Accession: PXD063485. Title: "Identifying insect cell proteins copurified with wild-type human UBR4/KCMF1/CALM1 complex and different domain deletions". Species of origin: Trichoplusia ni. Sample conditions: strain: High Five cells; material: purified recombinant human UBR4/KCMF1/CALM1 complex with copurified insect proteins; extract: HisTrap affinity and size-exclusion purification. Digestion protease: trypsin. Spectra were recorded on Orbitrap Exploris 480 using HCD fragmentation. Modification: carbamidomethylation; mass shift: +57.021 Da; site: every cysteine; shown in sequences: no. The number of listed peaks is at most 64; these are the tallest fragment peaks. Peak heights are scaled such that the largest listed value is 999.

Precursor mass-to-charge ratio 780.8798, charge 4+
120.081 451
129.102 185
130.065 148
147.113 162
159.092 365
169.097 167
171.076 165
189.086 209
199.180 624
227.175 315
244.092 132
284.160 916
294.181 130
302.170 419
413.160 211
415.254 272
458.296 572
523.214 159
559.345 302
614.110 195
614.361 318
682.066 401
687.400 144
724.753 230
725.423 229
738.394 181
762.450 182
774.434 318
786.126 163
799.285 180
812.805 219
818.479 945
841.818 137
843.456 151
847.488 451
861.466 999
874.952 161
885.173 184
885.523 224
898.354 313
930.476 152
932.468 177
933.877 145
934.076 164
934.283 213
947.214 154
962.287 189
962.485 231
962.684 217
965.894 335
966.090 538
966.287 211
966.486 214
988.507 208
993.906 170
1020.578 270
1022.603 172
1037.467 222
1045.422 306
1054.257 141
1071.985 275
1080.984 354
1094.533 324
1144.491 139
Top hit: AM(+15.99)GHPCEVFVIDTRTIDDSVSSQTPTLK, 0.99
Molecular formula: C132H214N36O47S2
Error: -0.1 ppm
Bonds covered: 15 of 27
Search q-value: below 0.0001
Source protein: Eukaryotic translation initiation factor 3 subunit I (LOC113494477, A0A7E5VK21)
Neutral mass: 3119.490 Da
Order not fixed by the main ion series: A1-H4, P5-E7, T13-D18, P25-L27
Ion assignments: 147.113 [y1], 458.296 [y4], 559.345 [y5], 687.400 [y6], 774.434 [y7], 861.466 [y8], 874.952 [y16(2+)], 932.468 [y17(2+)], 413.160 [b4], 799.285 [b7], 898.354 [b8], 1045.422 [b9], 523.214 [b9(2+)], 1144.491 [b10], 1037.467 [b18(2+)], 1080.984 [b19(2+)], 129.102 [y1-H2O], 843.456 [y8-H2O], 1071.985 [b19-H2O(2+)], 120.081 [immonium F]